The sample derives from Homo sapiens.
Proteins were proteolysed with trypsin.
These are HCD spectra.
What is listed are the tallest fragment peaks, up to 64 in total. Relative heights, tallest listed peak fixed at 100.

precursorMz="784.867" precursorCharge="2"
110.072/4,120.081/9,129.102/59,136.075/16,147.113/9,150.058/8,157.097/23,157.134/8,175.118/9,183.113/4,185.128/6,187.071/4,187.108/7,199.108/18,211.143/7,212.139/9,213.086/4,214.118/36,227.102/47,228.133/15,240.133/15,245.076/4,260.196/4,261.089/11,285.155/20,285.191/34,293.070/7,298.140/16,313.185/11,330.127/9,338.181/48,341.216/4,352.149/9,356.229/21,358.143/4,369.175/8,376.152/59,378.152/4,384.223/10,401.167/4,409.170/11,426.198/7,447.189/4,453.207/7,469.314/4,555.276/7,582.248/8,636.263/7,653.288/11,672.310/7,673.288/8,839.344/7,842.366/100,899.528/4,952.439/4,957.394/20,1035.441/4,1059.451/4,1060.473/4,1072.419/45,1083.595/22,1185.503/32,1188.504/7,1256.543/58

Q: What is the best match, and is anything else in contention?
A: {"GVGVALDDPYEN(deam)YR": "almost certain, 99%"}

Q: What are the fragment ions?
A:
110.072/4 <?>,120.081/9 <?>,129.102/59 <a2>,136.075/16 <imm Y>,147.113/9 <?>,150.058/8 <?>,157.097/23 <b2>,157.134/8 <int(AL-CO)>,175.118/9 <y1>,183.113/4 <?>,185.128/6 <int(AL)>,187.071/4 <?>,187.108/7 <?>,199.108/18 <?>,211.143/7 <?>,212.139/9 <?>,213.086/4 <int(DP)>,214.118/36 <b3>,227.102/47 <?>,228.133/15 <int(GVA)>,240.133/15 <?>,245.076/4 <int(EN(deam))>,260.196/4 <?>,261.089/11 <?>,285.155/20 <?>,285.191/34 <a4>,293.070/7 <?>,298.140/16 <?>,313.185/11 <b4>,330.127/9 <?>,338.181/48 <y2>,341.216/4 <int(GVAL)>,352.149/9 <?>,356.229/21 <a5>,358.143/4 <?>,369.175/8 <?>,376.152/59 <int(DPY)>,378.152/4 <?>,384.223/10 <b5>,401.167/4 <?>,409.170/11 <?>,426.198/7 <?>,447.189/4 <?>,453.207/7 <y3>,469.314/4 <?>,555.276/7 <?>,582.248/8 <y4>,636.263/7 <?>,653.288/11 <?>,672.310/7 <?>,673.288/8 <?>,839.344/7 <?>,842.366/100 <y6>,899.528/4 <?>,952.439/4 <?>,957.394/20 <y7>,1035.441/4 <?>,1059.451/4 <?>,1060.473/4 <?>,1072.419/45 <y8>,1083.595/22 <?>,1185.503/32 <y9>,1188.504/7 <?>,1256.543/58 <y10>

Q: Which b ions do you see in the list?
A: b2, b3, b4 and b5.

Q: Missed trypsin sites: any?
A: There are none.

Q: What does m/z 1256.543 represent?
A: m/z 1256.543 is y10: the last 10 residues (ALDDPYENYR), charge 1+.

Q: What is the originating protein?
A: Calcium homeostasis endoplasmic reticulum protein (CHERP, Q8IWX8), residues 885 to 898.